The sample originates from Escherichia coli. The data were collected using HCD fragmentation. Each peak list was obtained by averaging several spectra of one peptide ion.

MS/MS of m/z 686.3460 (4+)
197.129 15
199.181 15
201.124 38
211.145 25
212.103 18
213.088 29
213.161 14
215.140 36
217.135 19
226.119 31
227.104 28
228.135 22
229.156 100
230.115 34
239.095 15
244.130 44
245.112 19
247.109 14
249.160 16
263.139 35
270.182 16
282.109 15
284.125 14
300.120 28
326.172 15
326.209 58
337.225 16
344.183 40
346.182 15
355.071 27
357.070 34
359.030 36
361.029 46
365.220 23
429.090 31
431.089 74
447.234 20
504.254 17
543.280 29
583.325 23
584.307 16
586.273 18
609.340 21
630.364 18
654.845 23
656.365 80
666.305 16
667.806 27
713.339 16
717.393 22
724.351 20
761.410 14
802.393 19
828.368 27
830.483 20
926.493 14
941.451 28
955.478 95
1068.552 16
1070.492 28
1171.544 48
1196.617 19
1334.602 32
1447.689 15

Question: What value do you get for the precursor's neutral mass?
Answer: Neutral mass: 2741.355 Da; formula: (m/z − 1.00728) × 4.

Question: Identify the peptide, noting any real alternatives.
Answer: KGDIEIPSDLAGVLYTELDEHGGWK
Match probability: 99%
Other candidates: -

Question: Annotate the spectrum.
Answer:
b9 955.478
b6 656.365
y10 1171.544
int(TEL) 344.183
b5-H2O++ 263.139
y11 1334.602
b5 543.280
int(PSD) 300.120
y9 1070.492
y8 941.451
y11++ 667.806
y7 828.368
int(AGV) 228.135
y4 447.234
y12++ 724.351
b12 1196.617
y14++ 802.393
y10++ 586.273
int(GVL) 270.182
b10 1068.552
y6 713.339
y12 1447.689
int(TEL-H2O) 326.172
int(PSD-H2O) 282.109
b3-NH3 284.125

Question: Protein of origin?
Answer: Uncharacterized protein YuaY (yuaY, Q9JMR6), residues 253 to 277.

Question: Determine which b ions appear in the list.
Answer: b5, b6, b9, b10 and b12.

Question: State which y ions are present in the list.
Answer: y4, y6, y7, y8, y9, y10, y11, y12 and y14.

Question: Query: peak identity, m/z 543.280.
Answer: m/z 543.280 is b5: the first 5 residues (KGDIE), charge 1+.